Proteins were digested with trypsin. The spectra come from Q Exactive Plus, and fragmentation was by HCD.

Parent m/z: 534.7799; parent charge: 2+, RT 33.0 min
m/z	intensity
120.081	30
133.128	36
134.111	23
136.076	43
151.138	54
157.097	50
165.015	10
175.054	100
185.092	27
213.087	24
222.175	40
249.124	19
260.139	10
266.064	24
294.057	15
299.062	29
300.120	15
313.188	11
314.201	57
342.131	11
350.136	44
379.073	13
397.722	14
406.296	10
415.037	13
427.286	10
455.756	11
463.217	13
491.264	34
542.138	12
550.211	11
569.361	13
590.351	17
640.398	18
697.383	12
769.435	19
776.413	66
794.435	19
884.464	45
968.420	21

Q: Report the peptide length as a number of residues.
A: Length: 10 residues.

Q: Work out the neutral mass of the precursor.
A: The m/z less the proton mass (1.00728), all multiplied by 2, is 1067.545 Da.

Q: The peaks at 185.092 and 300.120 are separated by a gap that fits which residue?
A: Spacing 115.028 -> aspartate (D), residue mass 115.027.

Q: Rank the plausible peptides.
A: SPDEAYAIAK(+4.03)
Reliability: firm, 99%

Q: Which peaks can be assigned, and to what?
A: 151.138 y1, 157.097 a2, 884.464 y8, 136.076 immonium Y, 222.175 y2, 133.128 y1-H2O, 491.264 y9(2+), 185.092 b2, 134.111 y1-NH3, 769.435 y7, 640.398 y6, 300.120 b3, 569.361 y5, 342.131 int PDE, 406.296 y4